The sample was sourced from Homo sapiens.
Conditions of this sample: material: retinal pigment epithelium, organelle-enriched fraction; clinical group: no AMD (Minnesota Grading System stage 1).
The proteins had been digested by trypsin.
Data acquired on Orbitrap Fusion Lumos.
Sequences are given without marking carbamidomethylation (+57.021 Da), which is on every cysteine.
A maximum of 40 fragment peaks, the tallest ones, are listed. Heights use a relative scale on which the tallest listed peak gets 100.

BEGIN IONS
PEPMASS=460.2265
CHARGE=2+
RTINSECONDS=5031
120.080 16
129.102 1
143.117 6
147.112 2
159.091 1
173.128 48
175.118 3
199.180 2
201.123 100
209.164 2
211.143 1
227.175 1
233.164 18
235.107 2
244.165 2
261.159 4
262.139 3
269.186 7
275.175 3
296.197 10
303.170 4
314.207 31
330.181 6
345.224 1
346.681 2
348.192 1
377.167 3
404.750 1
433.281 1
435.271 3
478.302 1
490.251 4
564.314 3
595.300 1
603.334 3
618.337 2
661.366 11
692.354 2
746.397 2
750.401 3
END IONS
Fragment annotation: y1 175.118, y3 345.224, y5 618.337, y6 746.397
Best hit: (+42.01)-MQCLGIR
Estimated confidence: high
Modified residues: acetylation on the N-terminus; Elemental formula: C37H66N12O11S2; Matched intensity: 2%; Protein: Isoform 2 of 1-phosphatidylinositol 4,5-bisphosphate phosphodiesterase delta-1 (PLCD1, P51178-2); Location: 1-7; Taxon: Homo sapiens; Measured neutral mass: 918.438 Da; Residues the ladder does not order: C3-L4, G5-I6
Looks chimeric with: GLFIIDDK, 2+, precursor 460.76. Ions: y1 147.112, y2 262.139, y3 377.167, y4 490.251, y5 603.334, y6 750.401